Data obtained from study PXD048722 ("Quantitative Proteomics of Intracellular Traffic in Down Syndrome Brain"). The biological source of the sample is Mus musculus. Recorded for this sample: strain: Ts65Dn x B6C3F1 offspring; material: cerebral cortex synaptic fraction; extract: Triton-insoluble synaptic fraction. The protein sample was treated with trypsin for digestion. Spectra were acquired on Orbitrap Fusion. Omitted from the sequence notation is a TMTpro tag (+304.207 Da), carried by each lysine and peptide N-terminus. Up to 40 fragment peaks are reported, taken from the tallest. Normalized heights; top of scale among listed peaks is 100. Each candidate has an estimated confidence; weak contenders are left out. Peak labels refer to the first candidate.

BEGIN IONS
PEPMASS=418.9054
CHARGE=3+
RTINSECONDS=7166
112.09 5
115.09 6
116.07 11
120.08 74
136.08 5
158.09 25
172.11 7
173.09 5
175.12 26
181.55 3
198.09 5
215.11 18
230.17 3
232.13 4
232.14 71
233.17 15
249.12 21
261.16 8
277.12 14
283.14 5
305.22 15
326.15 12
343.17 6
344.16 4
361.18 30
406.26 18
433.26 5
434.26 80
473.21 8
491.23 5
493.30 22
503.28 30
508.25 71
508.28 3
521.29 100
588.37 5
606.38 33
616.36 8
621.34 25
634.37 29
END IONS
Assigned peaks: 175.12 (y1 +R), 232.14 (y2 +G), 361.18 (y3 +E), 508.25 (y4 +F), 621.34 (y5 +L), 434.26 (b1 +E), 521.29 (b2 +S), 634.37 (b3 +L), 158.09 (y1-NH3), 215.11 (y2-NH3), 343.17 (y3-H2O), 344.16 (y3-NH3), 491.23 (y4-NH3), 503.28 (b2-H2O), 616.36 (b3-H2O), 406.26 (a1), 493.30 (a2), 606.38 (a3), 233.17 (int. LF-CO), 249.12 (int. FE-CO), 261.16 (int. LF), 277.12 (int. FE), 112.09 (imm. R-NH3), 120.08 (imm. F), 305.22 (cleaved tag)
Top hit: ESLLFEGR
Estimated confidence: almost certain
Modifications: only the fixed ones; Chemical formula: C50[13C]7H92N12[15N]2O17; Share of listed intensity explained: 90%; Bonds covered: 7 of 7; Source protein: Hexokinase-1 (Hk1, P17710); Location: 372-379; Observed mass: 1253.694 Da; Residues whose order the peaks leave open: none